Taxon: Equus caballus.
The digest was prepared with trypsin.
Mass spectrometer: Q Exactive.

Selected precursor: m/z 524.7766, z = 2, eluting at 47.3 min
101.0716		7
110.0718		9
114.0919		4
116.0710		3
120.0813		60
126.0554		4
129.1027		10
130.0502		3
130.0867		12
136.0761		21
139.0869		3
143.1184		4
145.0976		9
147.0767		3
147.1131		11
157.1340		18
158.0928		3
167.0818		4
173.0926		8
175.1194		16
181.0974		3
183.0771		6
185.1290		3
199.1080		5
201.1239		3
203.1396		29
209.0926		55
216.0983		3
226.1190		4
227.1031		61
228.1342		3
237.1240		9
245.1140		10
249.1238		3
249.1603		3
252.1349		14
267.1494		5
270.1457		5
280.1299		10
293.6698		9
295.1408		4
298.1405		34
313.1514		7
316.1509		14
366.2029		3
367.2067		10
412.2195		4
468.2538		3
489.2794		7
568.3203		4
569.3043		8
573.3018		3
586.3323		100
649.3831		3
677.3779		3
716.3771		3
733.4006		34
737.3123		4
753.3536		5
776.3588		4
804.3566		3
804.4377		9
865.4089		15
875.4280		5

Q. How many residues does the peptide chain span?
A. Peptide length = 9 residues.

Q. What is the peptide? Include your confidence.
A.
1. (+42.01)-TTAFPSQVR	confident, 99%

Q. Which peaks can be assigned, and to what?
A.
mz,ion
586.3323,y5
227.1031,b2-H2O
120.0813,immonium F
298.1405,b3-H2O
733.4006,y6
175.1194,y1
316.1509,b3
367.2067,y6^2+
245.1140,b2
145.0976,int(TA-CO)
293.6698,y5^2+
804.4377,y7
569.3043,y5-NH3
173.0926,int(TA)
489.2794,y4
313.1514,int(PSQ)
101.0716,immonium Q
295.1408,int(PSQ-H2O)
568.3203,y5-H2O
412.2195,int(PSQV)
216.0983,int(SQ)
158.0928,y1-NH3
228.1342,int(QV)
716.3771,y6-NH3
116.0710,a1

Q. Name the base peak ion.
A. What appears at m/z 586.3323 is y5, namely the last 5 residues (PSQVR), charge 1+.

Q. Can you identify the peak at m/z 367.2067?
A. That peak, m/z 367.2067, is y6^2+: the last 6 residues (FPSQVR), charge 2+.